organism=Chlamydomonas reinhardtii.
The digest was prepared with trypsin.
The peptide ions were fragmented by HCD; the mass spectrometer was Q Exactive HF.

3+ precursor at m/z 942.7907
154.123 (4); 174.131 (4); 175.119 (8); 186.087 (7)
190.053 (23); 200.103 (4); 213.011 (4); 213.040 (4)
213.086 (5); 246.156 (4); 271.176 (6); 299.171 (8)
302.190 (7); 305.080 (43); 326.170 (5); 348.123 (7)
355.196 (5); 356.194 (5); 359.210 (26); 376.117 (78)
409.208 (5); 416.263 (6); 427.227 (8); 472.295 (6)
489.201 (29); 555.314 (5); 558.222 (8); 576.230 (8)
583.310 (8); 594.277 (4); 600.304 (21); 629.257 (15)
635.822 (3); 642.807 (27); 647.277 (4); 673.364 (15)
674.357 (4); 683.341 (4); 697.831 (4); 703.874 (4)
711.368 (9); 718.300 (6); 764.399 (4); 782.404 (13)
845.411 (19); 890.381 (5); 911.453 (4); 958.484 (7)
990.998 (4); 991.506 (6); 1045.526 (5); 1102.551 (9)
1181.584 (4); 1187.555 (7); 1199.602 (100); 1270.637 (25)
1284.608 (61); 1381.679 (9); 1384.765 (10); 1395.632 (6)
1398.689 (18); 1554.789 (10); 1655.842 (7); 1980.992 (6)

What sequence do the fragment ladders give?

With a charge of 3+, the precursor at m/z 942.7907 amounts to 2825.350 Da as a neutral molecule.

y series read C-terminus first; origin at water plus a proton (19.018):
y1 175.119: +156.101 = R
y2 246.156: +71.037 = A
y4 416.263: +170.107 = possibly A + V, or G + L/I
y6 673.364: +257.101 = possibly A + W, or E + Q
y8 845.411: +172.047 = possibly D + G
y9 958.484: +113.073 = L/I
y10 1045.526: +87.042 = S
y11 1102.551: +57.025 = G
y12 1199.602: +97.051 = P
y13 1270.637: +71.035 = A
y14 1398.689: +128.052 = Q
y(n) 1554.789: +156.100 = possibly R, or G + V
y(n) 1655.842: +101.053 = T
y(n) 1980.992: +325.150 = a gap, left open
What remains between the final y ion and the whole peptide (MH+)? 845.37 = a gap, left open

Here is the b series, read from the N-terminus and starting from a proton (1.007):
b1 190.053: +189.046 = M(+15.99) with the terminal +42.01
b2 305.080: +115.027 = D
b3 376.117: +71.037 = A
b4 489.201: +113.084 = L/I
b5 576.230: +87.029 = S
b6 647.277: +71.047 = A
b7 718.300: +71.023 = A

From b 718.300, y 1980.992 and the neutral mass: 128.07 = Q

Reading, N- to C-terminus: (ac)-M(ox)DALSAAQ[325.150]T[156.100]QAPGSL[172.047][257.101][170.107]AR (unresolved stretches are given as masses). Mass does not tell L from I, so L stands for either.

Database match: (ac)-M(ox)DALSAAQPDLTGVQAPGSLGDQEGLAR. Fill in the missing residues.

- PDL: calculated 325.164, observed 325.150
- GV: calculated 156.090, observed 156.100
- GD: calculated 172.048, observed 172.047
- QE: calculated 257.101, observed 257.101
- GL: calculated 170.106, observed 170.107
Calculated mass 2825.350 Da; observed 2825.350 Da.

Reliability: 0.99
Annotated peaks: y(12) at 1199.602, b(3) at 376.117, b(2) at 305.080, b(4) at 489.201, y(13) at 1270.637, b(1) at 190.053, y(12)(2+) at 600.304, y(8) at 845.411, y(14) at 1398.689, y(6) at 673.364, b(6)-H2O at 629.257, y(16) at 1554.789, y(14)-NH3 at 1381.679, y(11) at 1102.551, b(5)-H2O at 558.222, b(5) at 576.230, internal VQA at 299.171, y(1) at 175.119, internal PDLTGV at 583.310, y(17) at 1655.842, a(3) at 348.123, y(9) at 958.484, y(4) at 416.263, y(20)(2+) isotope at 991.506, b(7) at 718.300, y(20) at 1980.992, internal GVQA at 356.194, internal PD at 213.086, internal PDL at 326.170, internal PGSL at 355.196, y(10) at 1045.526, y(12)-H2O at 1181.584, y(20)(2+) at 990.998, y(2) at 246.156, internal AQ at 200.103, b(6) at 647.277, y(13)(2+) at 635.822